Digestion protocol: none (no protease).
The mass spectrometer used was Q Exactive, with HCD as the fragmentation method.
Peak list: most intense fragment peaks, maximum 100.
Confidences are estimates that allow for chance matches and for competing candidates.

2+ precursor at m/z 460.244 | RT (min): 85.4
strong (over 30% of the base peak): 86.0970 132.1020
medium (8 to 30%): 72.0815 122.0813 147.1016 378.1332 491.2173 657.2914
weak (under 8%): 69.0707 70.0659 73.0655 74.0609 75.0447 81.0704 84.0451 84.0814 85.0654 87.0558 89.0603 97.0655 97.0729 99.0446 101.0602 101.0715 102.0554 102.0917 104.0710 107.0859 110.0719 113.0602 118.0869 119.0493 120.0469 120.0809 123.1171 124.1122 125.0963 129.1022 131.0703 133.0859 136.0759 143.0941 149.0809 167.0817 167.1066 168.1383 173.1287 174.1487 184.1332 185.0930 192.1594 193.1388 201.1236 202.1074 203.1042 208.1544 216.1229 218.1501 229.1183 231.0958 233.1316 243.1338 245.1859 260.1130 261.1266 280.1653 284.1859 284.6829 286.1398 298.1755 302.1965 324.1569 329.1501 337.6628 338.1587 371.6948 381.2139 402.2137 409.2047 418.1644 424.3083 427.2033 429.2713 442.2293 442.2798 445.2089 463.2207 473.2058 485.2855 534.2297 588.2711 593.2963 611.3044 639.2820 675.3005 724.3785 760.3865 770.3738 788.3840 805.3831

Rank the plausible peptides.
TEM[+15.9949]LPSIL - very strong, 99%

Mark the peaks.
m/z 70.0659: P immonium
m/z 74.0609: a1
m/z 84.0451: E-H2O immonium
m/z 86.0970: L/I immonium
m/z 102.0554: E immonium
m/z 132.1020: y1
m/z 167.0817: int. PS-H2O
m/z 173.1287: int. SI-CO
m/z 185.0930: int. PS
m/z 201.1236: int. SI
m/z 203.1042: a2
m/z 231.0958: b2
m/z 233.1316: int. M[+15.9949]L-CO
m/z 245.1859: y2
m/z 261.1266: int. M[+15.9949]L
m/z 280.1653: int. LPS-H2O
m/z 298.1755: int. LPS
m/z 378.1332: b3
m/z 429.2713: y4
m/z 445.2089: int. M[+15.9949]LPS
m/z 463.2207: a4
m/z 473.2058: b4-H2O
m/z 491.2173: b4
m/z 588.2711: b5
m/z 611.3044: b6-CH4SO
m/z 657.2914: b6-H2O
m/z 675.3005: b6
m/z 760.3865: a7
m/z 770.3738: b7-H2O
m/z 788.3840: b7

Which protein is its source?
Transcription factor BTF3 (BTF3, P20290), residues 144 to 151.

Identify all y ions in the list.
y1, y2 and y4.

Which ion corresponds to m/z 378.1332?
m/z 378.1332 is due to b3, that is, the first 3 residues (TEM), charge 1+.